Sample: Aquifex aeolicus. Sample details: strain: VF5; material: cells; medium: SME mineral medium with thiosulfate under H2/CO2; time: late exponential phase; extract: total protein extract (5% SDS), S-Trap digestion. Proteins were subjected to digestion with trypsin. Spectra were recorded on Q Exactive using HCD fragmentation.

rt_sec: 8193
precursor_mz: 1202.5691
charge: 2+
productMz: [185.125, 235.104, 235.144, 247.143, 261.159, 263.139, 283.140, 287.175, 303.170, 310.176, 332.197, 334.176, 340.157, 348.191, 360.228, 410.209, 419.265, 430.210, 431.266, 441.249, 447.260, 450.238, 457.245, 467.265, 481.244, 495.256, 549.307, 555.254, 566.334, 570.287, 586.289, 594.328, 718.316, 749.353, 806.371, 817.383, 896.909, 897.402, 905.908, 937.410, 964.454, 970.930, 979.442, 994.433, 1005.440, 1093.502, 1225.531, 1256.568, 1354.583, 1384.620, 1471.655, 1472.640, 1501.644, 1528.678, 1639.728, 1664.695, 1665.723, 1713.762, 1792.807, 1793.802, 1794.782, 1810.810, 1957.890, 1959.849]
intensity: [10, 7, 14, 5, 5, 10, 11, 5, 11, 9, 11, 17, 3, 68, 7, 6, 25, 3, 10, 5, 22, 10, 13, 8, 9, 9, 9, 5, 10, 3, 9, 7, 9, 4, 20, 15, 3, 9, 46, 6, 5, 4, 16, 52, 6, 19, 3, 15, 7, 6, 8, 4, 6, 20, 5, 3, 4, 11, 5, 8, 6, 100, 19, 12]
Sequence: LAYVFPGQGSQYVGMGYEFYK
Reliability: 0.99
Other contenders: none
Molecular formula: C115H158N24O31S | Mass error: -0.4 ppm | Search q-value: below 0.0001 | Protein: Malonyl CoA-acyl carrier protein transacylase (fabD, O67041) | Protein positions: 17-37 | Order not shown by the fragments: L1-Y3, G7-Q8, Y20-K21
Fragment matches:
mz,ion
235.144,internal-YV-CO
247.143,internal-VF
263.139,internal-YV
283.140,internal-PGQ
310.176,y2
334.176,internal-AYV
348.191,b3
410.209,internal-YVF
419.265,a4
430.210,internal-FPGQ
447.260,b4
457.245,y3
481.244,internal-AYVF
555.254,internal-PGQGSQ
566.334,a5
586.289,y4
594.328,b5
749.353,y5
806.371,y6
896.909,y16-H2O 2+
897.402,y16-NH3 2+
905.908,y16 2+
937.410,y7
970.930,y17-NH3 2+
979.442,y17 2+
994.433,y8
1093.502,y9
1256.568,y10
1384.620,y11
1471.655,y12
1528.678,y13
1713.762,y15
1792.807,y16-H2O
1793.802,y16-H2O M+1
1810.810,y16
1957.890,y17